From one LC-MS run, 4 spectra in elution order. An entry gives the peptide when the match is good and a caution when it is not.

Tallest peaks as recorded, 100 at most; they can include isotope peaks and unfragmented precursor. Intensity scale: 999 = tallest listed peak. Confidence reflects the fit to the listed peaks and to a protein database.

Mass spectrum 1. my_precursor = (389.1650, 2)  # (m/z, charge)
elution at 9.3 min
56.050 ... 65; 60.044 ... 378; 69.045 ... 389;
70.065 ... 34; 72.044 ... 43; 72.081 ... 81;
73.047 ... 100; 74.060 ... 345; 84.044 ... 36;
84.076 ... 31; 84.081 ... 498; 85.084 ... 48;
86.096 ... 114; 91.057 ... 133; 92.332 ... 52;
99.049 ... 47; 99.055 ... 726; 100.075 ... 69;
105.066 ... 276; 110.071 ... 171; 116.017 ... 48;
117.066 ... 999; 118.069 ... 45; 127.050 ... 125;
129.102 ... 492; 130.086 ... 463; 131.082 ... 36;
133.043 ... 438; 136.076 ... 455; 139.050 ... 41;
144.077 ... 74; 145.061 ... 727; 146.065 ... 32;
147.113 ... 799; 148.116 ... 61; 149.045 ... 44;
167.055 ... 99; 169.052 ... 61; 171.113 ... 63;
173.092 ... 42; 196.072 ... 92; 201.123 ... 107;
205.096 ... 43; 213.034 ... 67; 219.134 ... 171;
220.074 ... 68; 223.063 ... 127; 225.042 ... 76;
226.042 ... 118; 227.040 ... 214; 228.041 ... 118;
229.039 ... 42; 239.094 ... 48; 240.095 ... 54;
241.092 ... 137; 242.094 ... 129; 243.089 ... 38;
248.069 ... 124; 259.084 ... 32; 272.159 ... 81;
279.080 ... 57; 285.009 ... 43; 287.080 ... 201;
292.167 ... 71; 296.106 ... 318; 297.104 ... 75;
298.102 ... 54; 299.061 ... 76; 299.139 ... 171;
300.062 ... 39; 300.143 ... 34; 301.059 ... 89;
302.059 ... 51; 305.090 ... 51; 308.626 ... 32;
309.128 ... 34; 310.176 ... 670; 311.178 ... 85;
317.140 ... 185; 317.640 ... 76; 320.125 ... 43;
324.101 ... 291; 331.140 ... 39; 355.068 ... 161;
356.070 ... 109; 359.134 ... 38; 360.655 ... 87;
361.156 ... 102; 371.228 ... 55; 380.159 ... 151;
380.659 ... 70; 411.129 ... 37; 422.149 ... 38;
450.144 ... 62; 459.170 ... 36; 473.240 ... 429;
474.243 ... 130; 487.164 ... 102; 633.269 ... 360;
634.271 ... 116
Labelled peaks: none made
Rank 1: none found

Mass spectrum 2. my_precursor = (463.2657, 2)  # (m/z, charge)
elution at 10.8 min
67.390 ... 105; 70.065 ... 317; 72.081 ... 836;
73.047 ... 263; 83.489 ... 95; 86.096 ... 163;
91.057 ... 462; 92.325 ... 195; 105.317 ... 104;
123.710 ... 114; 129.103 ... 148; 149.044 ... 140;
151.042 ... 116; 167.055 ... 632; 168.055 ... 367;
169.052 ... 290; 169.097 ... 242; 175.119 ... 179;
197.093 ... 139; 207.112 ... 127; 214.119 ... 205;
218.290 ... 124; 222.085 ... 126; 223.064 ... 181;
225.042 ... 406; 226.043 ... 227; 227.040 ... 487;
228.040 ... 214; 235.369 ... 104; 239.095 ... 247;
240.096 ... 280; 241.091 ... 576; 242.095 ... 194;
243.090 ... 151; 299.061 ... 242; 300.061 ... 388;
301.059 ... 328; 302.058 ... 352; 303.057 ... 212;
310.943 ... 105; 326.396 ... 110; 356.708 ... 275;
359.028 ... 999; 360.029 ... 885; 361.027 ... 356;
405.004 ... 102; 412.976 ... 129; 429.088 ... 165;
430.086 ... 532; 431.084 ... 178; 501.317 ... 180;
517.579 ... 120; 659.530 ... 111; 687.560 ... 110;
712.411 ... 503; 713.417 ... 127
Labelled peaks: none made
Rank 1: no confident match

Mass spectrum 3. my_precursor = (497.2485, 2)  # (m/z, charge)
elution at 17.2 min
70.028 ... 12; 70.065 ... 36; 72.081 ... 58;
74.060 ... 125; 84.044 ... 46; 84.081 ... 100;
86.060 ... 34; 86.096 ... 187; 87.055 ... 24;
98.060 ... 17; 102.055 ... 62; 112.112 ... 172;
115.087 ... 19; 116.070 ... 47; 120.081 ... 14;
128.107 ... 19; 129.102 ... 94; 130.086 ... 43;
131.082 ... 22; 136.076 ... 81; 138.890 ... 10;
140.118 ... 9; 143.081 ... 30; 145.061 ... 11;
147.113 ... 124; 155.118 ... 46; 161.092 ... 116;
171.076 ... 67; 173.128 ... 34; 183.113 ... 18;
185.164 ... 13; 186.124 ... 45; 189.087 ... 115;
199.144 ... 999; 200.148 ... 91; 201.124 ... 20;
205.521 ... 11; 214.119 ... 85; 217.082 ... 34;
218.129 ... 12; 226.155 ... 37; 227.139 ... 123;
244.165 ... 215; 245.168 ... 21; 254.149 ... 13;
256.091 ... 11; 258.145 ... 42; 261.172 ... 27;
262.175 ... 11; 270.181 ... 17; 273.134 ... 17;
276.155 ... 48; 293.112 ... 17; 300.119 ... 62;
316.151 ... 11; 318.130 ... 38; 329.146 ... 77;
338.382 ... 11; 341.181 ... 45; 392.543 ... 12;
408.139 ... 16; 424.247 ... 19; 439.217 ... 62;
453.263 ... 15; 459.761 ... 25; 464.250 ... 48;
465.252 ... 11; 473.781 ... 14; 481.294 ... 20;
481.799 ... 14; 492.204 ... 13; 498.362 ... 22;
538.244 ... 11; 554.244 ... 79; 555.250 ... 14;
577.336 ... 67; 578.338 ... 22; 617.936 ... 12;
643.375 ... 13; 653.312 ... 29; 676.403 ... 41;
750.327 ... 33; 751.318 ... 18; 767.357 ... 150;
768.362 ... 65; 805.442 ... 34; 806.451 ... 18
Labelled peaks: 147.113 y1 +K | 276.155 y2 +E | 199.144 b2 +VV | 270.181 b3 +A | 129.102 y1-H2O | 130.086 y1-NH3 | 258.145 y2-H2O | 72.081 imm(V) | 74.060 imm(T) | 84.044 imm(E-H2O) | 84.081 imm(K-NH3) | 102.055 imm(E) | 200.148 b2 iso1
Rank 1: VVAEMSTEK
Estimated probability: 35%
Other possibilities: LSYDGVDPK 10%
Another sequence also explains some of the peaks.
Further peaks fit a co-eluting peptide: TSEVIGYPK/2 at m/z 497.26, with 189.087 b2 | 244.165 y2 | 318.130 b3 | 464.250 y4 | 577.336 y5 | 676.403 y6 | 805.442 y7

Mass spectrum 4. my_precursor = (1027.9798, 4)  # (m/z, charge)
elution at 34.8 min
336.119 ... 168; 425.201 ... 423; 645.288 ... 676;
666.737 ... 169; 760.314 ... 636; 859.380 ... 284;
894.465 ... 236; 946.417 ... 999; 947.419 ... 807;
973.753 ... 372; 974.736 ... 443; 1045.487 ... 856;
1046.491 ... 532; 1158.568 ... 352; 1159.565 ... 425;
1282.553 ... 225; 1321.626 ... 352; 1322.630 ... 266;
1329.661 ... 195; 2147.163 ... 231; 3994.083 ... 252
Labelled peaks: none made
Rank 1: no peptide assigned
Some peaks fit a peptide that may have been co-isolated: TIDASIHGVSGSGFTQTFEIDYQNSEYIVSVDGYYDK/4 at m/z 1027.23, with 425.201 y3 | 645.288 y5 | 760.314 y6 | 859.380 y7 | 894.465 b9 | 946.417 y8 | 1045.487 y9 | 1158.568 y10 | 1321.626 y11

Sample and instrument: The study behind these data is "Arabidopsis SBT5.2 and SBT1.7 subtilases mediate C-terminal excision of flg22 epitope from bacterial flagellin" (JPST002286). Apoplastic fluid or o-chlorophenol-extracted culture medium proteins (or gel pieces) reduced with TCEP, alkylated, Lys-C/trypsin digested, C18 desalted; flagellin digests extracted without trypsin. Nano-LC C18, Q Exactive DDA, HCD top10. Recorded for this sample: organism: Arabidopsis thaliana; strain: Columbia; material: native 2D gel piece of submerged culture medium; genotype: wild type; medium: B5 liquid medium with 1% sucrose; extract: in-gel Lys-C/trypsin digest. Digestion protease: trypsin. Mass spectrometer: Q Exactive. Fragmentation method: HCD.